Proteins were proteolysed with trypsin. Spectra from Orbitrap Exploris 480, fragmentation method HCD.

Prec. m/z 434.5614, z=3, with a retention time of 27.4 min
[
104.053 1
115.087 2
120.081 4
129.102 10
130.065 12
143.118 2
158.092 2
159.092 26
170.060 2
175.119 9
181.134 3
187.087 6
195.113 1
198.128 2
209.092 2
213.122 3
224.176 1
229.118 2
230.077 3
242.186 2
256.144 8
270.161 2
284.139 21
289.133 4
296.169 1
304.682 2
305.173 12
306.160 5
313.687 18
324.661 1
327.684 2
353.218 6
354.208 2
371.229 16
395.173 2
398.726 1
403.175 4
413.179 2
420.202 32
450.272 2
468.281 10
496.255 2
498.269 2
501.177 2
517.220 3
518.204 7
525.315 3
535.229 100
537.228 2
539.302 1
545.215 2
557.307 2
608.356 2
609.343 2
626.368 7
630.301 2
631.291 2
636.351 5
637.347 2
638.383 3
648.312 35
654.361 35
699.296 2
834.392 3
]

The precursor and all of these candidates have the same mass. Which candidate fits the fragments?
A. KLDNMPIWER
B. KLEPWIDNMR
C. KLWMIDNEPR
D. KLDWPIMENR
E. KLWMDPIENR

Option B: KLEPWIDNMR.

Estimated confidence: secure
Assignments:
535.23	y4
648.31	y5
654.36	b5
420.20	y3
159.09	Imm-W
284.14	internal PW
371.23	b3
468.28	b4
175.12	y1
256.14	internal PW-CO
626.37	a5
518.20	y4-NH3
353.22	b3-H2O
306.16	y2
636.35	b5-H2O
289.13	y2-NH3
403.18	y3-NH3
230.08	internal DN
517.22	y4-H2O
834.39	y6
450.27	b4-H2O
631.29	y5-NH3
413.18	internal EPW
242.19	b2
229.12	internal ID
630.30	y5-H2O
158.09	y1-NH3
327.68	b5^2
395.17	internal EPW-H2O
224.18	b2-H2O
324.66	y5^2
104.05	Imm-M